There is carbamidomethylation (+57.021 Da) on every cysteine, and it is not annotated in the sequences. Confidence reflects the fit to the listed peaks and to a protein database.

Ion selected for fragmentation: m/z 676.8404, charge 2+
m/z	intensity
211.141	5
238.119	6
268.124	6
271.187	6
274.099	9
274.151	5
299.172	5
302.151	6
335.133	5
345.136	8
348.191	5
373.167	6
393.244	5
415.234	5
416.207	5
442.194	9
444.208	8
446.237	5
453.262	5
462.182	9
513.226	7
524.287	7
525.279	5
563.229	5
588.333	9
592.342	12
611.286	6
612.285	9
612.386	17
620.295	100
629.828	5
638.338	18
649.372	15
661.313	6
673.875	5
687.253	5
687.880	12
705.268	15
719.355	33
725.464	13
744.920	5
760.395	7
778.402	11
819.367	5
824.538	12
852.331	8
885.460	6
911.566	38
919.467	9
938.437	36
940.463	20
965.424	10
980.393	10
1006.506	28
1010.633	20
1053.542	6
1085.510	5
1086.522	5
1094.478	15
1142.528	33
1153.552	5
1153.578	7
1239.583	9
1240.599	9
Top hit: IPGFCEGGFQIK [very high]
Modifications: only the fixed ones
Elemental formula: C62H93N15O17S
Mass error: +5.0 ppm
Matched intensity: 37%
Taxon: Mus musculus
Observed mass: 1351.666 Da
Explained peaks: b2 at 211.141, int. PGF at 302.151, b4 at 415.234, int. GFQI at 446.237, int. PGFC at 462.182, y5 at 592.342, y11-18^2 at 611.286, y11^2 at 620.295, y6 at 649.372, y7-18 at 760.395, y7 at 778.402, y8 at 938.437, b9 at 965.424, y9 at 1085.510, y9+i at 1086.522, y10 at 1142.528, y11 at 1239.583
Likely also present: SLFSSIGEVESAK, charge 2, m/z 677.34; its peaks: b3 at 348.191, y7 at 719.355, y9 at 919.467, y10 at 1006.506, y11 at 1153.578

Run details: The sample is from Mus musculus. Experimental condition: material: spleen macrophages; health: beta-thalassemia; genotype: Hbbth3/+ (heterozygous beta1/beta2 globin deletion). Digested with trypsin. MS instrument: timsTOF Pro 2.